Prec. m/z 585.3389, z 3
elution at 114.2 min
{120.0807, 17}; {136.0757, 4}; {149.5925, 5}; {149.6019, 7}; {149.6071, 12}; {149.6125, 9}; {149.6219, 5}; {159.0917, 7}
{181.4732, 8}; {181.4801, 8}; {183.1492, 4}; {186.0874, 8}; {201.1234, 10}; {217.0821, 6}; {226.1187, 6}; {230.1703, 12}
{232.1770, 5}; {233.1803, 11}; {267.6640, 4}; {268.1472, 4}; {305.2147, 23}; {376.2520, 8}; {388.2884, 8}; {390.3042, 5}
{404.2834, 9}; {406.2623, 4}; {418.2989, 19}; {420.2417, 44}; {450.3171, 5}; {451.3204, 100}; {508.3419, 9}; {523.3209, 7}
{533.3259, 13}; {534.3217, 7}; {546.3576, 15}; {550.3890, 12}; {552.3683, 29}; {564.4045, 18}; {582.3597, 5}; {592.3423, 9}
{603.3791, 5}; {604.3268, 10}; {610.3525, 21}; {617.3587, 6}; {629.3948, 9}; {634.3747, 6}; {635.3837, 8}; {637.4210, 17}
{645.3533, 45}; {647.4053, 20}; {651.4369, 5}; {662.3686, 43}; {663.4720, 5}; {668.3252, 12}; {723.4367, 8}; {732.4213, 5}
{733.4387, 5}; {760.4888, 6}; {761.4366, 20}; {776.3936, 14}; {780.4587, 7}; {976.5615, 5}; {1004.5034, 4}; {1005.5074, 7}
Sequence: [TMTpro]-DPQMIDISVK[TMTpro] (firm)
Modified residues: a TMTpro tag on the N-terminus and a TMTpro tag on K10
Calculated mass: 1752.9941 Da
Mass error: +0.4 ppm
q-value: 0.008
From protein: Intermembrane lipid transfer protein VPS13A (Vps13a, Q5H8C4)
Location: 1631-1640
Taxon: Mus musculus
Assignments: tag ion 305.2147, b1 420.2417, y1 451.3204, y2 550.3890, y8-H2O²⁺ 610.3525, a3 617.3587, y3 637.4210, b3 645.3533, b4 776.3936, b6 1004.5034

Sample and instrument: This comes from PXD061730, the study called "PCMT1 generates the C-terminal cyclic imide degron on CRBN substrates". Organisms in this study: Homo sapiens and Mus musculus. The sample: run type: fraction series; material: hippocampus; tmt channels: wild type and Crbn knockout mice (4 each); fraction: 7. The digestion used trypsin. Fragmentation: HCD; instrument: Orbitrap Eclipse.